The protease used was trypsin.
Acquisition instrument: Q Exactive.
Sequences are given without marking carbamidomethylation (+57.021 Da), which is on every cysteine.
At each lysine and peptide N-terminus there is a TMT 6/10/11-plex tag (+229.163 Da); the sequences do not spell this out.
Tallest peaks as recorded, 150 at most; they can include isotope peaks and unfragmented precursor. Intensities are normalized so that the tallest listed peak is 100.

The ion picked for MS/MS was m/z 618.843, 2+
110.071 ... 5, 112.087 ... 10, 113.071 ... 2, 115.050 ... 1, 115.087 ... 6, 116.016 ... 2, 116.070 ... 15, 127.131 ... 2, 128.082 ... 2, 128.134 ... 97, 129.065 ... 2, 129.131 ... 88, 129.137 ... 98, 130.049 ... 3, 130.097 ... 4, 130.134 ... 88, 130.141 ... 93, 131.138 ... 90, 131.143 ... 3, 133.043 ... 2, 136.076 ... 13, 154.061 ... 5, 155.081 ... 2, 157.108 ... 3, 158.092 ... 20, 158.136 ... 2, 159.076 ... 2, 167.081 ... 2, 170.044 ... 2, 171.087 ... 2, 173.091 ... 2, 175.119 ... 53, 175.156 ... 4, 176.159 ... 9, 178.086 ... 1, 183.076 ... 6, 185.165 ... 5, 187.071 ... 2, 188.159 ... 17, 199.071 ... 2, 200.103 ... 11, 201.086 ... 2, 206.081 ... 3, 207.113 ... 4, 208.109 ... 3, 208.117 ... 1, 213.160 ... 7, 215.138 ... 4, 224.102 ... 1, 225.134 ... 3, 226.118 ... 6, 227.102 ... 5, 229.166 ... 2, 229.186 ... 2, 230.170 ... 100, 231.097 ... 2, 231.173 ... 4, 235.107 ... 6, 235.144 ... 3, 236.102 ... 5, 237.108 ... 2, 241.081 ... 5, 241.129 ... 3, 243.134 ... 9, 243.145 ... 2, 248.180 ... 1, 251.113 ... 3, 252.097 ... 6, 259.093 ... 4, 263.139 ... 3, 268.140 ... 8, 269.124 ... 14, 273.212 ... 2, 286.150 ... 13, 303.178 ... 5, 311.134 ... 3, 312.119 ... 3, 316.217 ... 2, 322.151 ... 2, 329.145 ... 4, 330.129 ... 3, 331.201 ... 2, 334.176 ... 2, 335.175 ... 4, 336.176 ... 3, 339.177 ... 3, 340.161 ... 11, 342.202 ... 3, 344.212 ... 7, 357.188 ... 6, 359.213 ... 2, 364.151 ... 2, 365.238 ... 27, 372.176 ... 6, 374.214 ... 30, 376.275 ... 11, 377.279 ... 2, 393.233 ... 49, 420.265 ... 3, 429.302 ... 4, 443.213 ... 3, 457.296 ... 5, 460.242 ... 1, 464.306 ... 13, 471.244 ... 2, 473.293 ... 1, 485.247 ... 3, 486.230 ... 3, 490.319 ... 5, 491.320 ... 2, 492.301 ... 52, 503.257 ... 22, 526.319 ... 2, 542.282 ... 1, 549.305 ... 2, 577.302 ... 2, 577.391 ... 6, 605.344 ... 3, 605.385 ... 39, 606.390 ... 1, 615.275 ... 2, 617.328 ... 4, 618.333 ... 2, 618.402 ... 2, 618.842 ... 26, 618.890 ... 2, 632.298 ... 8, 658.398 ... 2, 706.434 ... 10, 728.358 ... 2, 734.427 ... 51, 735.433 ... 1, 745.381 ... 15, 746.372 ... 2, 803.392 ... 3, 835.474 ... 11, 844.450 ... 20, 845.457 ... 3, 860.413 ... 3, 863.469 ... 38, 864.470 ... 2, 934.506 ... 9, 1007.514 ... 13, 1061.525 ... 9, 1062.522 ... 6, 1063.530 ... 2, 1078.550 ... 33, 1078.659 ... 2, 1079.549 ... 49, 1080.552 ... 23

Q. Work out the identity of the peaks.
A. 175.119 y1, 303.178 y2, 374.214 y3, 503.257 y4, 632.298 y5, 745.381 y6, 844.450 y7, 393.233 b1, 492.301 b2, 605.385 b3, 734.427 b4, 863.469 b5, 934.506 b6, 157.108 y1-H2O, 158.092 y1-NH3, 286.150 y2-NH3, 357.188 y3-NH3, 485.247 y4-H2O, 486.230 y4-NH3, 615.275 y5-NH3, 728.358 y6-NH3, 365.238 a1, 464.306 a2, 577.391 a3, 706.434 a4, 835.474 a5, 618.842 precursor²⁺, 173.091 EA-CO internal, 183.076 EA-H2O internal, 185.165 VL-CO internal, 200.103 AQ internal, 201.086 EA internal, 213.160 VL internal, 215.138 LE-CO internal, 231.097 EE-CO internal, 241.081 EE-H2O internal, 243.134 LE internal, 259.093 EE internal, 311.134 EAQ-H2O internal, 312.119 EEA-H2O internal, 329.145 EAQ internal, 330.129 EEA internal, 342.202 VLE internal, 372.176 LEE internal, 443.213 LEEA internal, 471.244 VLEE internal, 112.087 immonium R-NH3, 136.076 immonium Y, 230.170 whole tag, 127.131 reporter ion, 128.134 reporter ion, 129.131 reporter ion, 129.137 reporter ion, 130.134 reporter ion, 130.141 reporter ion, 131.138 reporter ion, 131.143 reporter ion, 231.173 whole tag iso1, 606.390 b3 iso1, 735.433 b4 iso1, 845.457 y7 iso1, 864.470 b5 iso1

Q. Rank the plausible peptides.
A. YVLEEAQR
P(correct): 99%
Likely interfering peptide: NICEGGEEMDNK (3+), giving 376.275 y1, 457.296 b2, 490.319 y2, 605.344 y3, 617.328 b3, 746.372 b4, 803.392 b5, 860.413 b6